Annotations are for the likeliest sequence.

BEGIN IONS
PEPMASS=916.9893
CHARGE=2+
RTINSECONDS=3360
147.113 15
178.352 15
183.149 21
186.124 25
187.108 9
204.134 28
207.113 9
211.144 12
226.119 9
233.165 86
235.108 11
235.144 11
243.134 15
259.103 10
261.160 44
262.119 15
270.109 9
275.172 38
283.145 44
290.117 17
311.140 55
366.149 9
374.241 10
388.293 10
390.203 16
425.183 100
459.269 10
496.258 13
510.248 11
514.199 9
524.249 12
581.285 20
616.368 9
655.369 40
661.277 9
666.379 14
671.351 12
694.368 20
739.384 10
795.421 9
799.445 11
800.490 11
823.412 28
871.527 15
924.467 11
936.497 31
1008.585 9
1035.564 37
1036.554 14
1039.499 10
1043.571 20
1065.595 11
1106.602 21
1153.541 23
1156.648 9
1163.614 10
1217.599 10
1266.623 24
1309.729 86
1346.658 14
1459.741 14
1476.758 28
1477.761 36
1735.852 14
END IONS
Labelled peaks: y1 at 147.113, y2-18 at 186.124, y2-17 at 187.108, y2 at 204.134, y3 at 275.172, a2 at 283.145, b2 at 311.140, y4 at 374.241, b3 at 425.183, a4 at 496.258, int PFGHA at 510.248, b4 at 524.249, int PFGHAA at 581.285, y6 at 616.368, y13^2+ at 655.369, y8 at 800.490, y9 at 871.527, y10 at 1008.585, y13 at 1309.729, b12 at 1346.658, b13 at 1459.741
First choice: YFNVPFGHAAIELVAGK [99%]
Modifications: none; Explained intensity: 43%; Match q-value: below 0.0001; Source protein: F17A17.37 protein (ATHA2-1, Q9SFB1); Protein positions: 246-262; Protein's organism: Arabidopsis thaliana; Neutral mass: 1831.964 Da
Likely interfering peptide: FLEASMAYVSGNPILNDEEYDKLK (3+, m/z 916.12): b2 at 261.160, y3 at 388.293, b3 at 390.203, y5 at 666.379, y7 at 924.467, y8 at 1039.499, y9 at 1153.541, y10 at 1266.623, y12 at 1476.758

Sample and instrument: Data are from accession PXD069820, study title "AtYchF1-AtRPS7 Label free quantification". Derived from Arabidopsis thaliana. Sample conditions: material: whole seedlings; time: 11 days old. Cleaved with trypsin. Fragmentation was carried out by HCD, with Orbitrap Fusion Lumos as the instrument.